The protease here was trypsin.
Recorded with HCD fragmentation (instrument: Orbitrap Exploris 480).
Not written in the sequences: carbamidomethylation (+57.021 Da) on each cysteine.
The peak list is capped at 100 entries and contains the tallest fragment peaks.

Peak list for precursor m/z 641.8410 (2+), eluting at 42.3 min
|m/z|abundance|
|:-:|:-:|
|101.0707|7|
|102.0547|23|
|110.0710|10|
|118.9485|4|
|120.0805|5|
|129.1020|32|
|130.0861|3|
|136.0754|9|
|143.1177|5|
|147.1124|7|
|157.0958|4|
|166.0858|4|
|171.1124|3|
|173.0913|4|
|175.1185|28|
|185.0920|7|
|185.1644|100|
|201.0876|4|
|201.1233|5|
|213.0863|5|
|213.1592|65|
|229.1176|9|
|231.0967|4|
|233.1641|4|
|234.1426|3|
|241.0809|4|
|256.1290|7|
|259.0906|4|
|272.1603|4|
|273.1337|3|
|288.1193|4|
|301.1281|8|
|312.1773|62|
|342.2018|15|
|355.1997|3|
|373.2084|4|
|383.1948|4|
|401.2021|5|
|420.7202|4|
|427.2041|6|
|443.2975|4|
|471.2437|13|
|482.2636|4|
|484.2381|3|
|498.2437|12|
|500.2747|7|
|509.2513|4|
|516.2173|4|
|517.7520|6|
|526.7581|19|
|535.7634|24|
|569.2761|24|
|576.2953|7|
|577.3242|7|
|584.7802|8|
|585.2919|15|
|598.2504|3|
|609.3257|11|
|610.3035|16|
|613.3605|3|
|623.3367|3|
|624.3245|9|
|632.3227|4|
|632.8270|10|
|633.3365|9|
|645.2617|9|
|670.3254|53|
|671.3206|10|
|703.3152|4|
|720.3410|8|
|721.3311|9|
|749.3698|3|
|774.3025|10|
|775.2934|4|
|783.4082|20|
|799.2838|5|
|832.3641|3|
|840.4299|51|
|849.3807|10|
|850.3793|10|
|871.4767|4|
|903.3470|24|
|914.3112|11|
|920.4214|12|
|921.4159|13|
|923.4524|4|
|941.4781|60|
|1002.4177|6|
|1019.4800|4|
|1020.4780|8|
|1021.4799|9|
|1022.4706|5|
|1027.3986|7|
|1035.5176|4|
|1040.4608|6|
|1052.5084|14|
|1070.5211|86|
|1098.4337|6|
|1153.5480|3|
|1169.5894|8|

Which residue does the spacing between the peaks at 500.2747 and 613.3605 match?
The step is 113.0858; leucine or isoleucine (L/I) has residue mass 113.0841 and matches it.

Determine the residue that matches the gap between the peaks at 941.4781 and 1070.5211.
Difference 129.0430, in line with glutamate (E) (residue mass 129.0426).

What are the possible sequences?
IVETGLTAADHR (prob. 0.99)

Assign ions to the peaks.
y1 at 175.1185, y2 at 312.1773, y3 at 427.2041, y4 at 498.2437, y5 at 569.2761, y6 at 670.3254, y7 at 783.4082, y8 at 840.4299, y8^2 at 420.7202, y9 at 941.4781, y9^2 at 471.2437, y10 at 1070.5211, y10^2 at 535.7634, y11 at 1169.5894, y11^2 at 585.2919, b2 at 213.1592, b3 at 342.2018, b5 at 500.2747, b6 at 613.3605, y10-18 at 1052.5084, y10-18^2 at 526.7581, y11-18^2 at 576.2953, b5-18 at 482.2636, a2 at 185.1644, int. GL-28 at 143.1177, int. GL at 171.1124, int. TA at 173.0913, int. VE-28 at 201.1233, int. ET-18 at 213.0863, int. VE at 229.1176, int. ET at 231.0967, int. TGL at 272.1603, int. ETG at 288.1193, int. TGLT at 373.2084, int. ETGL at 401.2021, imm(E) at 102.0547, imm(H) at 110.0710

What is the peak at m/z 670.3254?
m/z: 670.3254 | Ion: y6 | Description: the last 6 residues (TAADHR), charge 1+

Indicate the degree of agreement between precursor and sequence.
The mass error is -0.2 ppm, as the calculated m/z is 641.8411.